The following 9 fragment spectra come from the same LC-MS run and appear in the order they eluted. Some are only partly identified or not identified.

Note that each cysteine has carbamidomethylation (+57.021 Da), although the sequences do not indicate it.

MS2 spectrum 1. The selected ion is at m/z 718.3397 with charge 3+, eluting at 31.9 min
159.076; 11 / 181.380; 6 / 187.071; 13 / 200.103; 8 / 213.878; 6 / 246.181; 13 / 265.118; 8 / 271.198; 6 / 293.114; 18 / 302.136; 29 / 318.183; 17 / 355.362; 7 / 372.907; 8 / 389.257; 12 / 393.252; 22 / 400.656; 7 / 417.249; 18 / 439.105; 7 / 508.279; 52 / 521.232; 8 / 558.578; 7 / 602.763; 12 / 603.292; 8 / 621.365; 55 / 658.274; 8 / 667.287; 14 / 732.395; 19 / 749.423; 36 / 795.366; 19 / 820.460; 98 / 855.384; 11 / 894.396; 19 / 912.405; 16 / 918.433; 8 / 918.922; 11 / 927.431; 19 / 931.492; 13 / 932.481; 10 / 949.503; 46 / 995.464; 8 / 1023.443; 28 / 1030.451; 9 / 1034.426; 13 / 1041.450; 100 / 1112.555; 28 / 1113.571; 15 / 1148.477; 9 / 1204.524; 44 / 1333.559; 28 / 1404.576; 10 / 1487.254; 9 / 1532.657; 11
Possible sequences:
- DAIDGHTTTEYEAQIN[Deamidated]FVK (firm, 99%)
Assignments: 159.076: a2; 187.071: b2; 200.103: internal AQ; 246.181: y2; 265.118: internal EY-CO; 293.114: internal EY; 393.252: y3; 508.279: y4; 521.232: b10++; 602.763: b11++; 621.365: y5; 658.274: b12-H2O++; 667.287: b12++; 732.395: y6-NH3; 749.423: y6; 820.460: y7; 894.396: b9-H2O; 912.405: b9; 918.433: y16-H2O++; 918.922: y16-NH3++; 927.431: y16++; 931.492: y8-H2O; 932.481: y8-NH3; 949.503: y8; 1023.443: b10-H2O; 1041.450: b10; 1112.555: y9; 1204.524: b11; 1333.559: b12; 1404.576: b13; 1532.657: b14

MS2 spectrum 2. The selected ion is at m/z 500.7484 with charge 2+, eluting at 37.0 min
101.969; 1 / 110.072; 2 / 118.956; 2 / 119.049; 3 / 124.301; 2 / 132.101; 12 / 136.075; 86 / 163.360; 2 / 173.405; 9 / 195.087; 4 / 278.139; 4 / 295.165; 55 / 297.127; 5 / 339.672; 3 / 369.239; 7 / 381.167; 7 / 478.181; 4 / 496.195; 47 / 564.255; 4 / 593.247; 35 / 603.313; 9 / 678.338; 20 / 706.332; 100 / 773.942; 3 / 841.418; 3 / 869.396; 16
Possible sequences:
- HGWDPIYL (firm, 99%)
Assignments: 110.072: immonium H; 132.101: y1; 136.075: immonium Y; 195.087: b2; 295.165: y2; 297.127: b5++; 381.167: b3; 478.181: b4-H2O; 496.195: b4; 593.247: b5; 678.338: a6; 706.332: b6; 869.396: b7

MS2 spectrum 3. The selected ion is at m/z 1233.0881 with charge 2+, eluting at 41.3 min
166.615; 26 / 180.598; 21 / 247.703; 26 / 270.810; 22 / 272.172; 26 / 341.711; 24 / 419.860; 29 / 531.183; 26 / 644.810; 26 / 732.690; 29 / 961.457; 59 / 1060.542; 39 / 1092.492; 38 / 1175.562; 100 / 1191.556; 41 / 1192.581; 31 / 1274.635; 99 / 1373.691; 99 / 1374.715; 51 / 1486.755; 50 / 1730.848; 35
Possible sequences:
- VGQATDYDQ[Deamidated]IVVDVETDGSLSPR (fair, 80%)
- VGQ[Deamidated]ATDYDQIVVDVETDGSLSPR (speculative, 5%)
The peaks do not settle the modification site.
Assignments for the leading candidate: 272.172: y2; 961.457: y9; 1060.542: y10; 1092.492: b10; 1175.562: y11; 1191.556: b11; 1274.635: y12; 1373.691: y13; 1486.755: y14; 1730.848: y16

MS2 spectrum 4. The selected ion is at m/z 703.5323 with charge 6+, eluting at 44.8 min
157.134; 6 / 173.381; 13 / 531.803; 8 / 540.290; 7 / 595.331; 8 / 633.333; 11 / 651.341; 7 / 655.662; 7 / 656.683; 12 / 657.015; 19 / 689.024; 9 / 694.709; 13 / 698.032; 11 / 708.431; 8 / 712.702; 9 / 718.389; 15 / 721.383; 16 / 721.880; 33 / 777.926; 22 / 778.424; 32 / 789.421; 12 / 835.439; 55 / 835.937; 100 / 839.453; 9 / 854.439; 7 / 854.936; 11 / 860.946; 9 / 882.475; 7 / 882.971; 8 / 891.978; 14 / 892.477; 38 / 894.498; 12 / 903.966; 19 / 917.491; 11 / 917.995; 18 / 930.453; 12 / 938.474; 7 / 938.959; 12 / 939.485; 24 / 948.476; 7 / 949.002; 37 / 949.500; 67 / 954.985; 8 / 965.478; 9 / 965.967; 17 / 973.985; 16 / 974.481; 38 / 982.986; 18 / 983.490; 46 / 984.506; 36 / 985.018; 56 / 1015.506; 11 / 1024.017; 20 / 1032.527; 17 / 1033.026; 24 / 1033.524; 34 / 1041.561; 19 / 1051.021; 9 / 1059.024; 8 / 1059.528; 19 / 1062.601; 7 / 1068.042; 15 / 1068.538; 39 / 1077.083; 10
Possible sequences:
- EQNSFLHGITFAGHPVSAAVALANLDIFERDQ[Deamidated]LLEHVR (speculative, 35%)
- EQNSFLHGITFAGHPVSAAVALAN[Deamidated]LDIFERDQLLEHVR (speculative, 5%)
The peaks do not settle the modification site.
Assignments for the leading candidate: 540.290: y4; 633.333: y15+++; 655.662: b19+++; 657.015: y16+++; 694.709: y17+++; 718.389: y18+++; 721.880: y11++; 778.424: y12++; 835.937: y13++; 892.477: y14++; 938.474: b18-H2O++; 938.959: b18-NH3++; 949.500: y15++; 973.985: b19-H2O++; 974.481: b19-NH3++; 982.986: b19++; 985.018: y16++; 1024.017: b20-NH3++; 1032.527: b20++; 1033.026: b20++ M+1; 1033.524: b20++ M+2; 1041.561: y17++; 1059.528: b21-NH3++; 1068.042: b21++; 1077.083: y18++

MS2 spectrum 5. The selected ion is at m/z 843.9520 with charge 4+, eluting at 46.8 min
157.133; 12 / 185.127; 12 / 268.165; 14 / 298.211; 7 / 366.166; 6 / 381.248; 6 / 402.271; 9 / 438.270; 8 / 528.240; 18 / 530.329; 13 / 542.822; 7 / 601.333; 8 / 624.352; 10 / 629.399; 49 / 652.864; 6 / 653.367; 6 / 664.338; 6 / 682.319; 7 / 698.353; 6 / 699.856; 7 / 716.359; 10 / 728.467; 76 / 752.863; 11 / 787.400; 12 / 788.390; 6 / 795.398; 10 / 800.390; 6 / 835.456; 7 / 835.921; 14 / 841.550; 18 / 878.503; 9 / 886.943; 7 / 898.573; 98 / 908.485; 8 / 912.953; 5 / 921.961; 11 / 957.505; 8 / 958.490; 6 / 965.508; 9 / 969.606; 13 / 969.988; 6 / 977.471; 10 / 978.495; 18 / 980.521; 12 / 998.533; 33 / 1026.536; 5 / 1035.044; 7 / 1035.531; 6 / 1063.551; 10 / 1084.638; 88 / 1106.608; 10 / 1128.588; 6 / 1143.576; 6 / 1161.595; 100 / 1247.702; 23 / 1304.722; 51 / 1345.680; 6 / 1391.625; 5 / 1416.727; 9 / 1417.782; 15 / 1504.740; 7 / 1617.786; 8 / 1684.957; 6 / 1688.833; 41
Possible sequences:
- ALLADIHTYYPSASNAPGLLGYN[Deamidated]AGLVVQAALK (firm, 99%)
Assignments: 157.133: a2; 185.127: b2; 268.165: internal PGL; 298.211: b3; 381.248: internal PGLL; 402.271: y4; 438.270: internal PGLLG; 528.240: internal PSASNA; 530.329: y5; 542.822: y11++; 601.333: internal PGLLGY; 624.352: y12++; 629.399: y6; 652.864: y13++; 653.367: y13++ M+1; 664.338: b12-H2O++; 699.856: b13-H2O++; 728.467: y7; 800.390: b15-H2O++; 835.921: b16-H2O++; 841.550: y8; 878.503: y18++; 898.573: y9; 912.953: b18-H2O++; 921.961: b18++; 969.606: y10; 969.988: b19-NH3++; 978.495: b19++; 980.521: b9-H2O; 998.533: b9; 1026.536: b20-NH3++; 1035.044: b20++; 1063.551: b21++; 1084.638: y11; 1106.608: y23++; 1143.576: b10-H2O; 1161.595: b10; 1247.702: y12; 1304.722: y13; 1345.680: b12; 1416.727: b13; 1617.786: b15; 1684.957: y17; 1688.833: b16

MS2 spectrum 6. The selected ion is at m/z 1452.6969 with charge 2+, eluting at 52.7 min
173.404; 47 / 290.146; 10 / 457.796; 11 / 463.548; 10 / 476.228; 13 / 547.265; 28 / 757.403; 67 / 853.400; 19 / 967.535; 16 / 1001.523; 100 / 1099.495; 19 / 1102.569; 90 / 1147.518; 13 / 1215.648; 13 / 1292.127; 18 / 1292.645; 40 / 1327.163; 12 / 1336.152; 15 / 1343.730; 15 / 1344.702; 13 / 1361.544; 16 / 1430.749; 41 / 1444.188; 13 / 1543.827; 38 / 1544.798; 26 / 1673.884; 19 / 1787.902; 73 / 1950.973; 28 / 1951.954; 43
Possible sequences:
- AYSPTWFTYN[Deamidated]ELSQITPFPIAWDR (fair, 80%)
Assignments: 290.146: y2; 476.228: y3; 547.265: y4; 757.403: y6; 853.400: b7; 1001.523: y8; 1099.495: b9-H2O; 1102.569: y9; 1215.648: y10; 1292.127: y21++; 1343.730: y11; 1430.749: y12; 1444.188: precursor-NH3++; 1543.827: y13; 1787.902: y15; 1950.973: y16

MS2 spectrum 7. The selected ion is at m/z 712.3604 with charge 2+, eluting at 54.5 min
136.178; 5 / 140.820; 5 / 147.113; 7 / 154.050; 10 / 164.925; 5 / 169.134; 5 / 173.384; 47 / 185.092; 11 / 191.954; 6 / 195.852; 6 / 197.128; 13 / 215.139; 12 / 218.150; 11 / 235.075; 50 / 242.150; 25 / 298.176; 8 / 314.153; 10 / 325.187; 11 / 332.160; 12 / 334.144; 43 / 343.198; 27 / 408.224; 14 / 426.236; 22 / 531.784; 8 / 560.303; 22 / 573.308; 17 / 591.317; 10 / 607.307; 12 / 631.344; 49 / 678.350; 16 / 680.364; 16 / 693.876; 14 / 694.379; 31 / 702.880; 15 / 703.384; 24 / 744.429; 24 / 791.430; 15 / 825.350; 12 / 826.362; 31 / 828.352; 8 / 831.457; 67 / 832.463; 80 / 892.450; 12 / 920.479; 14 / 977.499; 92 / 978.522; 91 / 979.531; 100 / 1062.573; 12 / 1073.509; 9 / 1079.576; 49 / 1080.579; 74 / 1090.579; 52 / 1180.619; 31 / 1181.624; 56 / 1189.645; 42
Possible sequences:
- SM[Oxidation]VIGELALW[Dioxidation]EK (good, 85%)
Assignments: 147.113: y1; 235.075: b2; 334.144: b3; 607.307: y4; 678.350: y5; 680.364: precursor-CH4SO++; 791.430: y6; 920.479: y7; 977.499: y8; 1090.579: y9; 1189.645: y10

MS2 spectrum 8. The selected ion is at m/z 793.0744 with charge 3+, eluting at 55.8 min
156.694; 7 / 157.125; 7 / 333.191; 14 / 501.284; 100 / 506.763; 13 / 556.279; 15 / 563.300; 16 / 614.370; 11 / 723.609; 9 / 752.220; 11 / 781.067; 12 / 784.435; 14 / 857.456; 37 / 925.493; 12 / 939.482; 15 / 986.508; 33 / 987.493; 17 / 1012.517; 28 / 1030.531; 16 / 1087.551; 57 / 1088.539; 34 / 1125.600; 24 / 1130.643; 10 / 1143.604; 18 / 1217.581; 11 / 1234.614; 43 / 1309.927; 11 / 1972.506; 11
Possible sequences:
- QPSFLEGLASLFTQ[Deamidated]DQLPAWK (good, 90%)
Assignments: 333.191: y2; 501.284: y4; 556.279: b5-NH3; 614.370: y5; 857.456: y7; 925.493: b9-H2O; 986.508: y8; 1012.517: b10-H2O; 1030.531: b10; 1087.551: y9; 1125.600: b11-H2O; 1143.604: b11; 1217.581: y10-NH3; 1234.614: y10

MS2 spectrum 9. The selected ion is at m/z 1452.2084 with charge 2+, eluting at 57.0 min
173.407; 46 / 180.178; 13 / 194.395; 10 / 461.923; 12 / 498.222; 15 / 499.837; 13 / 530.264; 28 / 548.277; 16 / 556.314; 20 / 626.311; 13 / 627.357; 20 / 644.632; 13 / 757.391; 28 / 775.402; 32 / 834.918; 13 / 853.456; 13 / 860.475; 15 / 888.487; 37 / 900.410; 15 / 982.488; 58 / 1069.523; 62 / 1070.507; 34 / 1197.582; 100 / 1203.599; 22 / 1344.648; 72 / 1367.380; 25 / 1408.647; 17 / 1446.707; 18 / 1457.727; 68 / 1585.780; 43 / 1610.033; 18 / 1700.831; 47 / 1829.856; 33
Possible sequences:
- TLN[Deamidated]AFLGGLWQ[Deamidated]DGALFGASPEEAFYVK (good, 90%)
Assignments: 530.264: b5-H2O; 548.277: b5; 556.314: y4; 627.357: y5; 757.391: b8-H2O; 775.402: b8; 888.487: b9; 982.488: y8; 1069.523: y9; 1197.582: y11; 1203.599: b11; 1344.648: y12; 1446.707: b14; 1457.727: y13; 1585.780: y15; 1700.831: y16; 1829.856: y17

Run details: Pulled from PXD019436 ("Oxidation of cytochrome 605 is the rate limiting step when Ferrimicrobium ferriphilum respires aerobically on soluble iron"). Species of origin: Ferrimicrobium acidiphilum DSM 19497. Sample details: strain: DSM 19497; material: cells. The protease used was trypsin. Acquisition details: instrument Orbitrap Fusion, fragmentation HCD.